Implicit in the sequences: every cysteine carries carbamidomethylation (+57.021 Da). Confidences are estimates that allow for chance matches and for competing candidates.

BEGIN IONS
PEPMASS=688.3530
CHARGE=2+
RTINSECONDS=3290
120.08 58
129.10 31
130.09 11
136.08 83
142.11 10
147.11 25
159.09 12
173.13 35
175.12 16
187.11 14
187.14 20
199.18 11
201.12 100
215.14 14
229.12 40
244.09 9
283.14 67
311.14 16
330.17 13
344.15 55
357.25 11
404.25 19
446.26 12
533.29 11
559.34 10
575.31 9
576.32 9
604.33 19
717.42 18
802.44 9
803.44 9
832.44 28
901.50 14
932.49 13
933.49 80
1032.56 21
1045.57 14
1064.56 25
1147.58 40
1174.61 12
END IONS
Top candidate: DLN[+0.9840]VTDLAESGLK - very strong
Formula: C58H98N14O24; Mass error: +2.6 ppm; Bonds covered: 9 of 12; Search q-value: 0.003; Stretches of unproven order: D1-L2, S10-L12
Explained peaks: y1 +K (147.11), y4 +SGL (404.25), y5 +E (533.29), y6 +A (604.33), y7 +L (717.42), y8 +D (832.44), y9 +T (933.49), y10 +V (1032.56), y11 +N[+0.9840] (1147.58), b2 +DL (229.12), b3 +N[+0.9840] (344.15), y1-H2O (129.10), y1-NH3 (130.09), a2 (201.12), int(TDL) (330.17)

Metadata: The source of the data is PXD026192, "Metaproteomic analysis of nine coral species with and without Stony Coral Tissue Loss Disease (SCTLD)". The proteins underwent trypsin digestion. Note that the instrument was Orbitrap Fusion Lumos.